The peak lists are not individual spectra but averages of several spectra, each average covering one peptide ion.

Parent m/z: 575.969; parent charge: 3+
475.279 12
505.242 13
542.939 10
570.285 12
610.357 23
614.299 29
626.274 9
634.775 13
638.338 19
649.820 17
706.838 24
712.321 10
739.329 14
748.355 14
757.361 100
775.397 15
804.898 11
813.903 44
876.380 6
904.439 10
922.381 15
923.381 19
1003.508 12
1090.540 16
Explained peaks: 757.361 = y13++, 813.903 = y14++, 614.299 = y10++, 706.838 = y12++, 638.338 = y5, 649.820 = y11++, 1090.540 = y9, 775.397 = y6, 748.355 = y13-H2O++, 505.242 = y13+++, 475.279 = y4, 1003.508 = y8, 570.285 = parent-NH3+++, 804.898 = y14-H2O++, 542.939 = y14+++, 904.439 = y7
Top candidate: VLTNAHSVEHYTQVK
Posterior probability: 0.99
Next best: none
Modifications: none
Formula: C76H120N22O24
Bond coverage: 11 of 14
Order not shown by the fragments: T12-K15

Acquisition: The biological source of the sample is Zea mays. Fragmentation was done with CID.